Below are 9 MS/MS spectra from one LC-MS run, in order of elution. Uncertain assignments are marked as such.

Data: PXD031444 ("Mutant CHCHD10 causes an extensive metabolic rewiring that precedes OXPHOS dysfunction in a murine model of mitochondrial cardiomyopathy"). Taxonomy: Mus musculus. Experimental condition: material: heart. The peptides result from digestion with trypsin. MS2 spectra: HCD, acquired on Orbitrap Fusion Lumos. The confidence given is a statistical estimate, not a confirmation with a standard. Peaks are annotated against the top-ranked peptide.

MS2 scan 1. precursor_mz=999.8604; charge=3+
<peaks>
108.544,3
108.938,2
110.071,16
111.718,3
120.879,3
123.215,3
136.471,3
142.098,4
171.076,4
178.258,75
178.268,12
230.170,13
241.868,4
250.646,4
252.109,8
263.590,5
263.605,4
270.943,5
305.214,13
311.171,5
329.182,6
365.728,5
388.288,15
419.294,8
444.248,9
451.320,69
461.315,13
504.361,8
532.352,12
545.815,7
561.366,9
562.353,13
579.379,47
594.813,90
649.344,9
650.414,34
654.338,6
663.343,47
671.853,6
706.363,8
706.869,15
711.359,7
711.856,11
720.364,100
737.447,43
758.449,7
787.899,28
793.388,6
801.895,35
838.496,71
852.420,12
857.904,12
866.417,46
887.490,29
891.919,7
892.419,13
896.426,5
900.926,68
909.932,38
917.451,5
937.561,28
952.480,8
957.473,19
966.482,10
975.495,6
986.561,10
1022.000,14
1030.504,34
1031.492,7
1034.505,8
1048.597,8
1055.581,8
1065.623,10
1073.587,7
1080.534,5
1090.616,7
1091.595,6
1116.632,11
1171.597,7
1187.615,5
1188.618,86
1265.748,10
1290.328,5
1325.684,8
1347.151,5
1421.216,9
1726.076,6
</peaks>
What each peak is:
451.320 y1 +K(+304.21)
579.379 y2 +Q
650.414 y3 +A
737.447 y4 +S
838.496 y5 +T
937.561 y6 +V
1065.623 y7 +Q
1265.748 y9 +SI
461.315 b1 +(+304.21)-R
532.352 b2 +A
758.449 b4 +PE
887.490 b5 +E
444.248 b5²⁺
986.561 b6 +V
1073.587 b7 +S
1188.618 b8 +D
594.813 b8²⁺
1325.684 b9 +H
663.343 b9²⁺
720.364 b10²⁺ +N
801.895 b11²⁺ +Y
866.417 b12²⁺ +E
909.932 b13²⁺ +S
966.482 b14²⁺ +I
1030.504 b15²⁺ +Q
561.366 y2-H2O
562.353 y2-NH3
1048.597 y7-NH3
1055.581 b7-H2O
1171.597 b8-NH3
654.338 b9-H2O²⁺
711.359 b10-H2O²⁺
711.856 b10-NH3²⁺
793.388 b11-NH3²⁺
857.904 b12-NH3²⁺
900.926 b13-H2O²⁺
957.473 b14-H2O²⁺
1022.000 b15-NH3²⁺
504.361 a2
252.109 internal HN
311.171 internal SIQ-H2O
329.182 internal SIQ
110.071 immonium H
305.214 cleaved tag
Possible identities:
* (+304.21)-RAPEEVSDHNYESIQVTSAQK(+304.21) at M+1 (firm, 99%)
Matched intensity: 75% | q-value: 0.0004

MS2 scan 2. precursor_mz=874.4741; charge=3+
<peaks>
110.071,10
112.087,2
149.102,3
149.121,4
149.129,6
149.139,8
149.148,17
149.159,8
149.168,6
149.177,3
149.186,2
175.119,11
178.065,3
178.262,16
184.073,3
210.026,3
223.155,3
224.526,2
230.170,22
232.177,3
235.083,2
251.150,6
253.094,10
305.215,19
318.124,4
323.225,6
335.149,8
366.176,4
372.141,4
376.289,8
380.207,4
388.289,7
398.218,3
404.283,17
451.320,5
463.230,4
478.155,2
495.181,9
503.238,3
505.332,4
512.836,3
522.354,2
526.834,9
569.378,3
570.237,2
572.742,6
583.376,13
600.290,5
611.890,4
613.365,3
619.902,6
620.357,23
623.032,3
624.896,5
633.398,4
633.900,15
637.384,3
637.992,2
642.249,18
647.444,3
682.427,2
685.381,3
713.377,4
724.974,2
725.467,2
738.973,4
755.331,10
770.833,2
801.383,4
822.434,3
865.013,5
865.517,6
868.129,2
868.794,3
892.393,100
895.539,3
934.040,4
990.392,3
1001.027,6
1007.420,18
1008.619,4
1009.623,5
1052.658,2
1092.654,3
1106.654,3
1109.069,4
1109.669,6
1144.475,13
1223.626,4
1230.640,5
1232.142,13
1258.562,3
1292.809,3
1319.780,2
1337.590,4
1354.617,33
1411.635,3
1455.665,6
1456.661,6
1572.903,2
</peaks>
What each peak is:
175.119 y1 +R
335.149 y2 +C(+57.02)
495.181 y3 +C(+57.02)
642.249 y4 +F
755.331 y5 +I
892.393 y6 +H
1007.420 y7 +D
1144.475 y8 +H
572.742 y8²⁺
1354.617 y10 +PI
1455.665 y11 +T
1001.027 y13²⁺ +K(+304.21)L
1109.069 y15²⁺ +TD
404.283 b1 +(+304.21)-V
505.332 b2 +T
620.357 b3 +D
1052.658 b4 +K(+304.21)
526.834 b4²⁺
583.376 b5²⁺ +L
633.900 b6²⁺ +T
682.427 b7²⁺ +P
738.973 b8²⁺ +I
865.013 b10²⁺ +HD
318.124 y2-NH3
478.155 y3-NH3
990.392 y7-NH3
1337.590 y10-NH3
624.896 b6-H2O²⁺
376.289 a1
868.129 p-H2O³⁺
223.155 internal IH-CO
251.150 internal IH
253.094 internal HD
366.176 internal IHD
398.218 internal HIF
463.230 internal PIHD
503.238 internal IHDH
600.290 internal PIHDH
647.444 internal K(+304.21)LT
713.377 internal PIHDHI
110.071 immonium H
112.087 immonium R-NH3
305.215 cleaved tag
865.517 b10²⁺ iso1
1456.661 y11 iso1
Possible identities:
* (+304.21)-VTDK(+304.21)LTPIHDHIFC(+57.02)C(+57.02)R at M+1 (firm, 99%)
Matched intensity: 64% | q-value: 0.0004

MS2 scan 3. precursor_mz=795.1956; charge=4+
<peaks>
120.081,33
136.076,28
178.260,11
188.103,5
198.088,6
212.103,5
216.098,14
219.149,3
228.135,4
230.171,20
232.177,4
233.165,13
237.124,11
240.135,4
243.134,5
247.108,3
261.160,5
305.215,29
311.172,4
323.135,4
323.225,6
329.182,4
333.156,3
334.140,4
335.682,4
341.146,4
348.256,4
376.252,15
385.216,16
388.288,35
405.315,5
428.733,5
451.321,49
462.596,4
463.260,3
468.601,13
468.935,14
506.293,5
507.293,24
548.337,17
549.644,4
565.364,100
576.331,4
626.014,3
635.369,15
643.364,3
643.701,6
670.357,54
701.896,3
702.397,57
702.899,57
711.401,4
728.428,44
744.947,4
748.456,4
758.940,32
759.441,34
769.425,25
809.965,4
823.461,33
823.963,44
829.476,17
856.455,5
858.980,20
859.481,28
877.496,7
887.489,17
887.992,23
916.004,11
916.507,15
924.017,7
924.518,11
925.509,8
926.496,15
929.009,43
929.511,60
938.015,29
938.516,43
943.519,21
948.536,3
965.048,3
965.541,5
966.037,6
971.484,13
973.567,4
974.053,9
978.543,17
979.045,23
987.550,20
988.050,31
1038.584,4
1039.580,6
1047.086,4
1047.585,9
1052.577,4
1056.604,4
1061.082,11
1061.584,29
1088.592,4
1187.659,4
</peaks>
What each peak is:
451.321 y1 +K(+304.21)
565.364 y2 +N
728.428 y3 +Y
829.476 y4 +T
943.519 y5 +N
1056.604 y6 +I
376.252 b1 +(+304.21)-A
507.293 b2 +M
670.357 b3 +Y
769.425 b4 +V
856.455 b5 +S
971.484 b6 +D
702.397 b7²⁺ +K(+304.21)
758.940 b8²⁺ +L
823.461 b9²⁺ +E
858.980 b10²⁺ +A
887.489 b11²⁺ +G
938.015 b12²⁺ +T
987.550 b13²⁺ +V
1061.082 b14²⁺ +F
548.337 y2-NH3
711.401 y3-NH3
925.509 y5-H2O
926.496 y5-NH3
463.260 y5-H2O²⁺
1038.584 y6-H2O
1039.580 y6-NH3
643.364 y8-NH3²⁺
929.009 b12-H2O²⁺
978.543 b13-H2O²⁺
979.045 b13-NH3²⁺
1052.577 b14-NH3²⁺
348.256 a1
188.103 internal NT-CO
198.088 internal NT-H2O
216.098 internal NT
228.135 internal IN
233.165 internal FI-CO
243.134 internal LE
261.160 internal FI
311.172 internal INT-H2O
329.182 internal INT
635.369 internal SDK(+304.21)
748.456 internal SDK(+304.21)L
120.081 immonium F
136.076 immonium Y
305.215 cleaved tag
702.899 b7²⁺ iso1
759.441 b8²⁺ iso1
823.963 b9²⁺ iso1
859.481 b10²⁺ iso1
887.992 b11²⁺ iso1
929.511 b12-H2O²⁺ iso1
938.516 b12²⁺ iso1
988.050 b13²⁺ iso1
1061.584 b14²⁺ iso1
Possible identities:
* (+304.21)-AMYVSDK(+304.21)LEAGTVFINTYNK(+304.21) at M+1 (firm, 99%)
Matched intensity: 80% | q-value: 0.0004

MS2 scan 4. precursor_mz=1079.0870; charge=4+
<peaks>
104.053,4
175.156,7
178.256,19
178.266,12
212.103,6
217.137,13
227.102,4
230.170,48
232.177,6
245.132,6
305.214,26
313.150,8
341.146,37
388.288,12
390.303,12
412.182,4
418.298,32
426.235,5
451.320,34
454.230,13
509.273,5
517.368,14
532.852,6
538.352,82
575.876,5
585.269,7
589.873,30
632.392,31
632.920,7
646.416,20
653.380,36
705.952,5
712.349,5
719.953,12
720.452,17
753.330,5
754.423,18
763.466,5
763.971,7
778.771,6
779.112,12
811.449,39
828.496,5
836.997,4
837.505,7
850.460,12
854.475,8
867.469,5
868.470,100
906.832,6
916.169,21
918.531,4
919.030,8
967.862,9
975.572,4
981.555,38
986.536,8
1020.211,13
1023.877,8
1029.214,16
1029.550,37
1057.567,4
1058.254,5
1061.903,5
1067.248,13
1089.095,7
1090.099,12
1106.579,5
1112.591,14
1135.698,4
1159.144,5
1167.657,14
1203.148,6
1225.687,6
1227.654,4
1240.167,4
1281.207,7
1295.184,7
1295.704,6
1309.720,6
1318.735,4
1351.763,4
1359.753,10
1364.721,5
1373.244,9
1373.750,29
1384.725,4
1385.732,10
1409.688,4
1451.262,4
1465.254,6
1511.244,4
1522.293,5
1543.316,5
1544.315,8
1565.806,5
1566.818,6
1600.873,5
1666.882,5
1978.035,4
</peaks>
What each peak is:
451.320 y1 +K(+304.21)
538.352 y2 +S
653.380 y3 +D
754.423 y4 +T
811.449 y5 +G
868.470 y6 +G
981.555 y7 +L
1112.591 y8 +M
1225.687 y9 +L
1565.806 y13
418.298 b1 +(+304.21)-L
517.368 b2 +V
632.392 b3 +D
532.852 b4²⁺ +K(+304.21)
589.873 b5²⁺ +N
646.416 b6²⁺ +I
719.953 b7²⁺ +F
763.466 b8²⁺ +S
836.997 b9²⁺ +F
918.531 b10²⁺ +Y
1167.657 b14²⁺
778.771 b14³⁺
1373.244 b18²⁺
1543.316 b22²⁺
1029.214 b22³⁺
850.460 y6-H2O
1159.144 b14-NH3²⁺
1364.721 b18-NH3²⁺
390.303 a1
212.103 internal PGG
217.137 internal LM-CO
227.102 internal PE
245.132 internal LM
341.146 internal PGGE
412.182 internal PEGQ
454.230 internal PGGEL
585.269 internal PGGELM
104.053 immonium M
305.214 cleaved tag
720.452 b7²⁺ iso1
763.971 b8²⁺ iso1
779.112 b14³⁺ iso1
837.505 b9²⁺ iso1
919.030 b10²⁺ iso1
1029.550 b22³⁺ iso1
1373.750 b18²⁺ iso1
1566.818 y13 iso1
Possible identities:
* (+304.21)-LVDK(+304.21)NIFSFYLNRDPEGQPGGELMLGGTDSK(+304.21) at M+3 (firm, 98%)
Matched intensity: 68%

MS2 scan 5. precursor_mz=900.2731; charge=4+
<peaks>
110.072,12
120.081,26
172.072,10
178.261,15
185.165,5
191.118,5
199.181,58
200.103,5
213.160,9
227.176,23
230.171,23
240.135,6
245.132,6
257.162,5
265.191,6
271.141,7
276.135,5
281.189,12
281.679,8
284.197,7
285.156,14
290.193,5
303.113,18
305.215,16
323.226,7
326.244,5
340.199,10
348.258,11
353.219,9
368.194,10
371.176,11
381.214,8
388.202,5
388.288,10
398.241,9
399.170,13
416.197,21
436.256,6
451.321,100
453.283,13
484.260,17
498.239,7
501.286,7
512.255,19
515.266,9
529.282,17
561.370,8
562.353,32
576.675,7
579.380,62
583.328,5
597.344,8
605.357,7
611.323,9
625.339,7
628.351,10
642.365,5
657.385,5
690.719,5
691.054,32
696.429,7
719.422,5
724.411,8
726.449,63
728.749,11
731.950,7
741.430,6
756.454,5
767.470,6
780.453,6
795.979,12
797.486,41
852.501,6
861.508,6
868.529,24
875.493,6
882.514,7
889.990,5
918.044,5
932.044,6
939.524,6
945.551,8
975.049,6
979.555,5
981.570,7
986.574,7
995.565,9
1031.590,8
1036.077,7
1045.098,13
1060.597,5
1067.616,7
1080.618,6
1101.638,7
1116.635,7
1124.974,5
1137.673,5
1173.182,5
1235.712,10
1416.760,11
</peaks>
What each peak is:
451.321 y1 +K(+304.21)
579.380 y2 +Q
290.193 y2²⁺
726.449 y3 +F
797.486 y4 +A
868.529 y5 +A
1067.616 y7 +AQ
1235.712 y9 +PA
227.176 b2 +LL
284.197 b3 +G
398.241 b4 +N
529.282 b5 +M
642.365 b6 +I
741.430 b7 +V
561.370 y2-H2O
562.353 y2-NH3
281.679 y2-NH3²⁺
780.453 y4-NH3
979.555 y6-NH3
1036.077 y14-NH3²⁺
381.214 b4-NH3
512.255 b5-NH3
625.339 b6-NH3
724.411 b7-NH3
1173.182 b19-H2O²⁺
199.181 a2
501.286 a5
172.072 internal GN
185.165 internal IV-CO
200.103 internal AQ
213.160 internal IV
240.135 internal PAA
245.132 internal MI
271.141 internal AAQ
276.135 internal FQ
285.156 internal LGN
303.113 internal GNM
326.244 internal IVI
368.194 internal PAAQ
416.197 internal LGNM
605.357 internal GK(+304.21)D
110.072 immonium H
120.081 immonium F
305.215 cleaved tag
Possible identities:
* LLGNMIVIVLGHHLGK(+304.21)DFTPAAQAAFQK(+304.21) (firm, 99%)
Matched intensity: 61% | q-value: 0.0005

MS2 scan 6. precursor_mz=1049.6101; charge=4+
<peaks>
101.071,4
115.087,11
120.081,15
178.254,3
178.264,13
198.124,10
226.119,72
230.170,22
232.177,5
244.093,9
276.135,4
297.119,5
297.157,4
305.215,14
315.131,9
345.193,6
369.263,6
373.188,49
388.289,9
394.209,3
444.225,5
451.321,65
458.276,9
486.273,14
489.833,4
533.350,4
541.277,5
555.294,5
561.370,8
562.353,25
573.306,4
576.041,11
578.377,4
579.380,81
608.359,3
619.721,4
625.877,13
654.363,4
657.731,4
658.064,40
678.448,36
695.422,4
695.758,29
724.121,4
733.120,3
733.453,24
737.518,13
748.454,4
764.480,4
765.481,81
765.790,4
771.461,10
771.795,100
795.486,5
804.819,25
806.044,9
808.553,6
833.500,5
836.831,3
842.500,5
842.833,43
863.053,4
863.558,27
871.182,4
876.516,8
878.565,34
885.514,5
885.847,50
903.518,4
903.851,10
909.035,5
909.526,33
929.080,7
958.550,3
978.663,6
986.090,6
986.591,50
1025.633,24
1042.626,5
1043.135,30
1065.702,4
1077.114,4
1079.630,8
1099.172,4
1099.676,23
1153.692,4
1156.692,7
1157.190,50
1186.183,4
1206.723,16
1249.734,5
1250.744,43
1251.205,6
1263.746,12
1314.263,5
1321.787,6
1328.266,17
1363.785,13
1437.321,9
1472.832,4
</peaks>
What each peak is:
451.321 y1 +K(+304.21)
579.380 y2 +Q
678.448 y3 +V
765.481 y4 +S
878.565 y5 +L
1025.633 y6 +F
1153.692 y7 +Q
1250.744 y8 +P
625.877 y8²⁺
1321.787 y9 +A
737.518 b1 +(+304.21)-K(+304.21)
369.263 b1²⁺
808.553 b2 +A
978.663 b4 +GL
489.833 b4²⁺
1065.702 b5 +S
533.350 b5²⁺
806.044 b7²⁺ +LK(+304.21)
863.558 b8²⁺ +D
576.041 b8³⁺
929.080 b9²⁺ +M
619.721 b9³⁺
986.591 b10²⁺ +D
658.064 b10³⁺
1043.135 b11²⁺ +L
695.758 b11³⁺
1099.676 b12²⁺ +I
733.453 b12³⁺
1157.190 b13²⁺ +D
771.795 b13³⁺
1206.723 b14²⁺ +V
804.819 b14³⁺
1263.746 b15²⁺ +N
842.833 b15³⁺
1328.266 b16²⁺ +E
885.847 b16³⁺
1363.785 b17²⁺ +A
909.526 b17³⁺
1437.321 b18²⁺ +F
958.550 b18³⁺
1472.832 b19²⁺ +A
561.370 y2-H2O
562.353 y2-NH3
748.454 y4-NH3
198.124 internal PQ-CO
226.119 internal PQ
244.093 internal NE
276.135 internal QF
297.119 internal NEA-H2O
297.157 internal APQ
315.131 internal NEA
373.188 internal PQF
444.225 internal FAPQ
486.273 internal PQFL
573.306 internal PQFLS
101.071 immonium Q
120.081 immonium F
305.215 cleaved tag
Possible identities:
* (+304.21)-K(+304.21)AGLSLK(+304.21)DMDLIDVNEAFAPQFLSVQK(+304.21) at M+1 (firm, 99%)
Matched intensity: 84% | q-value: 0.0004

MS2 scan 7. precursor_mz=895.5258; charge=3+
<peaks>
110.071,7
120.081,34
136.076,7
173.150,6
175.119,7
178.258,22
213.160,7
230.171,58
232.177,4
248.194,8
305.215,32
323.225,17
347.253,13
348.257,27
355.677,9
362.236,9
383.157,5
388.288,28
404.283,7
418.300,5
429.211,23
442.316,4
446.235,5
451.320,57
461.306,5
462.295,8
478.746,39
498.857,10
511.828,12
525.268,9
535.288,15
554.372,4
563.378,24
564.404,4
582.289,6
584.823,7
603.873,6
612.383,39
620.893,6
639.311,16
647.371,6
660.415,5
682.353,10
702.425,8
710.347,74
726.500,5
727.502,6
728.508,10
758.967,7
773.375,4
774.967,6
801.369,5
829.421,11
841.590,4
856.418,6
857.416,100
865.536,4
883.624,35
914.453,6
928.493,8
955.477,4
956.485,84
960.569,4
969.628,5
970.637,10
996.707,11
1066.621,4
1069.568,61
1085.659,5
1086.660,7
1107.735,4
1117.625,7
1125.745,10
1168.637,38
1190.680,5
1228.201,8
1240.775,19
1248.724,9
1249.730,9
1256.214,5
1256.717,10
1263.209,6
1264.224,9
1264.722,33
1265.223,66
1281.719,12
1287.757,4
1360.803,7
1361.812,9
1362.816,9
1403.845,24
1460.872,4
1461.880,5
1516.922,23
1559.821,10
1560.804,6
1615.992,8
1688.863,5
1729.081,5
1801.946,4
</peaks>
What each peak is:
451.320 y1 +K(+304.21)
883.624 y2 +K(+304.21)
442.316 y2²⁺
996.707 y3 +I
498.857 y3²⁺
1125.745 y4 +E
563.378 y4²⁺
1240.775 y5 +D
620.893 y5²⁺
1403.845 y6 +Y
702.425 y6²⁺
1516.922 y7 +L
758.967 y7²⁺
1615.992 y8 +V
1729.081 y9 +L
362.236 b1 +(+304.21)-G
525.268 b2 +M(+31.99)
582.289 b3 +G
639.311 b4 +G
710.347 b5 +A
857.416 b6 +F
956.485 b7 +V
1069.568 b8 +L
1168.637 b9 +V
1281.719 b10 +L
1559.821 b12 +YD
1688.863 b13 +E
1801.946 b14 +I
1117.625 b15²⁺ +K(+304.21)
1107.735 y4-H2O
554.372 y4-H2O²⁺
612.383 y5-NH3²⁺
682.353 a5
829.421 a6
928.493 a7
213.160 internal VL
120.081 immonium F
136.076 immonium Y
305.215 cleaved tag
Possible identities:
* (+304.21)-GM(+31.99)GGAFVLVLYDEIK(+304.21)K(+304.21) (good, 90%)
Matched intensity: 56% | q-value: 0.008

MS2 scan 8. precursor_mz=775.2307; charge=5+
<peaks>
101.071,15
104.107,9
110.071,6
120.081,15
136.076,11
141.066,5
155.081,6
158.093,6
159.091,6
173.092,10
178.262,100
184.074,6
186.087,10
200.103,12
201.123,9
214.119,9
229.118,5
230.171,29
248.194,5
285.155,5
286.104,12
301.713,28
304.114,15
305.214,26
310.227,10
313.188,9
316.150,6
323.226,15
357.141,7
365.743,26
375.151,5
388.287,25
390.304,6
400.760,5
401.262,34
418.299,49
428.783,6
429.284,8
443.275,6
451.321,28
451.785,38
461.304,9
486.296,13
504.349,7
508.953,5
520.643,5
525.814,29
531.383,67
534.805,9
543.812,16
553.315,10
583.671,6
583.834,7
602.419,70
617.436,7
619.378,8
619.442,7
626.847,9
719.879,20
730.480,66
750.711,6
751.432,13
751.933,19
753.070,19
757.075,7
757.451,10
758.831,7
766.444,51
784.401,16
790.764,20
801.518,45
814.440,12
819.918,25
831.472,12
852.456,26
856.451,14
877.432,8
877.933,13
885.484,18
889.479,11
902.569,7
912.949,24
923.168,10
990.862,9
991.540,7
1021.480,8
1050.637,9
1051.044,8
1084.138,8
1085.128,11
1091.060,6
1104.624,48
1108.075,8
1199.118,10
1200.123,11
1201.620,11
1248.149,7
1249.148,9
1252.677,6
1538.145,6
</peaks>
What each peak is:
451.321 y1 +K(+304.21)
313.188 y5³⁺
525.814 y6²⁺ +L
1252.677 y8 +SD
626.847 y8²⁺
719.879 y10²⁺ +GE
784.401 y11²⁺ +E
819.918 y12²⁺ +A
877.432 y13²⁺ +D
912.949 y14²⁺ +A
753.070 y15³⁺ +K(+304.21)
790.764 y16³⁺ +I
814.440 y17³⁺ +A
852.456 y18³⁺ +N
885.484 y19³⁺ +V
923.168 y20³⁺ +L
418.299 b1 +(+304.21)-I
531.383 b2 +L
602.419 b3 +A
730.480 b4 +Q
801.518 b5 +A
902.569 b6 +T
1104.624 b8 +SD
390.304 a1
155.081 internal AT-H2O
158.093 internal NA-CO
173.092 internal AT
186.087 internal NA
200.103 internal AQ
201.123 internal DL-CO
214.119 internal VN
229.118 internal DL
285.155 internal VNA
286.104 internal TSD-H2O
304.114 internal TSD
316.150 internal SDL
375.151 internal ATSD
504.349 internal K(+304.21)A
619.378 internal K(+304.21)AD
101.071 immonium Q
305.214 cleaved tag
877.933 y13²⁺ iso1
Possible identities:
* (+304.21)-ILAQATSDLVNAIK(+304.21)ADAEGESDLENSRK(+304.21) at M+1 (good, 90%)
* (+304.21)-ILAQATSDLVN(+0.98)AIK(+304.21)ADAEGESDLENSRK(+304.21) (speculative, 5%)
The extra dalton could be deamidation or an isotope peak.
Matched intensity: 51% | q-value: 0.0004

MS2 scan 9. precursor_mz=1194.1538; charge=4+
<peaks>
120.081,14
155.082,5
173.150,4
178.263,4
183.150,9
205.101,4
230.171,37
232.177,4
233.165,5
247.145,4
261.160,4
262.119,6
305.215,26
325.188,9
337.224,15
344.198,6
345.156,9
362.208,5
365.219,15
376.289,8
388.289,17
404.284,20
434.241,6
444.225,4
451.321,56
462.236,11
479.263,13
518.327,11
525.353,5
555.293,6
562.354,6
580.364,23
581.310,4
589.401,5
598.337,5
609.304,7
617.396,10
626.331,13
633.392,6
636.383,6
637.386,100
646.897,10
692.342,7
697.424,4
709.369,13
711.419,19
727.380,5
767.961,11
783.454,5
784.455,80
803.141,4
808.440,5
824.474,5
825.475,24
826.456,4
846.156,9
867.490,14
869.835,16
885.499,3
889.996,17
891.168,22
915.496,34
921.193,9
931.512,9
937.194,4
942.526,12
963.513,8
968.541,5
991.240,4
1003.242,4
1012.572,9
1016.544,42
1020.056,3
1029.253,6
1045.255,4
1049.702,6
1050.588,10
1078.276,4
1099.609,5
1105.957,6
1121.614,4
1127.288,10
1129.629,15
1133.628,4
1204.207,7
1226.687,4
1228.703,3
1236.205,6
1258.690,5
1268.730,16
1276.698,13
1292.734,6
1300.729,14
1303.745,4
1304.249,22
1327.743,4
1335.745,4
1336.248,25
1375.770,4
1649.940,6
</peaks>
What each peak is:
451.321 y1 +K(+304.21)
580.364 y2 +E
637.386 y3 +G
784.455 y4 +F
915.496 y5 +M
1016.544 y6 +T
1129.629 y7 +L
1276.698 y8 +F
1375.770 y9 +V
404.284 b1 +(+304.21)-V
518.327 b2 +N
617.396 b3 +V
1049.702 b4 +K(+304.21)
525.353 b4²⁺
646.897 b6²⁺ +NE
711.419 b7²⁺ +E
767.961 b8²⁺ +I
1649.940 b9 +D
825.475 b9²⁺
889.996 b10²⁺ +E
963.513 b11²⁺ +M(+15.99)
1020.056 b12²⁺ +I
1236.205 b13²⁺ +K(+304.21)
824.474 b13³⁺
1300.729 b14²⁺ +E
867.490 b14³⁺
1336.248 b15²⁺ +A
891.168 b15³⁺
942.526 b17³⁺ +PG
1012.572 b19³⁺ +PI
1133.628 b22³⁺ +N(+0.98)FT
562.354 y2-H2O
1258.690 y8-H2O
1327.743 b15-NH3²⁺
376.289 a1
589.401 a3
155.082 internal PG
233.165 internal FL-CO
247.145 internal VF
261.160 internal FL
344.198 internal FLT-H2O
362.208 internal FLT
365.219 internal PGPI
633.392 internal K(+304.21)EA
120.081 immonium F
305.215 cleaved tag
Possible identities:
* (+304.21)-VNVK(+304.21)NEEIDEM(+15.99)IK(+304.21)EAPGPIN(+0.98)FTVFLTMFGEK(+304.21) (fair, 70%)
* (+304.21)-VNVK(+304.21)NEEIDEM(+15.99)IK(+304.21)EAPGPINFTVFLTMFGEK(+304.21) at M+1 (speculative, 20%)
The extra dalton could be deamidation or an isotope peak.